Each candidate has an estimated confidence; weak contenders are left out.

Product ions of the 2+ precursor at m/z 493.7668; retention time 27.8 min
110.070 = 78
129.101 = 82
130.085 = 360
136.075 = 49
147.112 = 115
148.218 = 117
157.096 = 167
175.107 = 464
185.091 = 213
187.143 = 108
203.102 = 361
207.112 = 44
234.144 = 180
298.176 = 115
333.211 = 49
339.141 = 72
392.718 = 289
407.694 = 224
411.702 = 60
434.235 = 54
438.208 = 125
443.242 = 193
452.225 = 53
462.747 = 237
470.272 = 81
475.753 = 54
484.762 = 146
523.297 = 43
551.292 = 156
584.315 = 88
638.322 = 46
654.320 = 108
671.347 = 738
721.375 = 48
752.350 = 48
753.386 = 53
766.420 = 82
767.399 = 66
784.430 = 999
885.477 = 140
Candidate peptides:
- TTLSNHVSK [99%]
Modified residues: none; Formula: C41H71N13O15; Theoretical neutral mass: 985.5193 Da; Precursor error: -0.2 ppm; Bonds covered: 8 of 8; Neutral mass: 985.519 Da; Specificity: one end was not made by the enzyme; Residues whose order the peaks leave open: none
Peak assignments: 147.11 is y1 | 234.14 is y2 | 333.21 is y3 | 470.27 is y4 | 584.32 is y5 | 671.35 is y6 | 784.43 is y7 | 392.72 is y7^2+ | 885.48 is y8 | 443.24 is y8^2+ | 203.10 is b2 | 654.32 is b6 | 753.39 is b7 | 129.10 is y1-H2O | 130.09 is y1-NH3 | 766.42 is y7-H2O | 767.40 is y7-NH3 | 434.24 is y8-H2O^2+ | 185.09 is b2-H2O | 298.18 is b3-H2O | 175.11 is a2 | 484.76 is precursor-H2O^2+ | 339.14 is internal SNH | 438.21 is internal SNHV | 452.23 is internal LSNH | 110.07 is imm H

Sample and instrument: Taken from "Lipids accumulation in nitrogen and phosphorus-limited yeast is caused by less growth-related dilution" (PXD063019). Species in the dataset: Yarrowia lipolytica and Rhodotorula toruloides. Sample details: strain: IFO0880; material: cells; method: label-free data-dependent acquisition, Orbitrap Fusion Lumos. Proteins were cut into peptides with trypsin. Fragmentation type: HCD.